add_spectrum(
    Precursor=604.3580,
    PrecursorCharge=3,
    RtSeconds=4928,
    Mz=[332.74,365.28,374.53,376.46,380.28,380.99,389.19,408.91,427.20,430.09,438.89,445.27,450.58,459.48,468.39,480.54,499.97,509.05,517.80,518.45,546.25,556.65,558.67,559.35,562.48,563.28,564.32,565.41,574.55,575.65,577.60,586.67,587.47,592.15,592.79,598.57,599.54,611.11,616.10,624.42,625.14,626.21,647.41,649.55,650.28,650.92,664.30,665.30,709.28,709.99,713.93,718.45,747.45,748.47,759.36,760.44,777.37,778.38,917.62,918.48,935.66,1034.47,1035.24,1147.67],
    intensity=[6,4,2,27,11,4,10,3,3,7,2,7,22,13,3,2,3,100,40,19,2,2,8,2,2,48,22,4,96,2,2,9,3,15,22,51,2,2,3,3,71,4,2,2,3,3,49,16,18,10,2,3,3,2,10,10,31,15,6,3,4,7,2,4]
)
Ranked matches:
  [+229.1629]-TWFNRTLSSIK[+229.1629] [80%]
  other [20%]
Observed mass: 1810.052 Da
Peak annotations: 376.46 [y1], 389.19 [y5²⁺], 517.80 [y7²⁺], 518.45 [b6²⁺], 574.55 [y8²⁺], 598.57 [prec-H2O³⁺], 664.30 [b3], 665.30 [b3 13C], 718.45 [b10²⁺], 760.44 [b4-H2O], 1147.67 [y8]

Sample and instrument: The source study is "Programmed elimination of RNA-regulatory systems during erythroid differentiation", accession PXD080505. Organisms in this study: Homo sapiens and Mus musculus. Experimental condition: material: sorted blood reticulocytes; method: TMT multiplexed, SPS-MS3 with FAIMS; fraction: BPRP fraction 09. Protein digestion was performed with trypsin. Acquired with CID fragmentation. Fragment masses are of low resolution, good to about 0.5 m/z.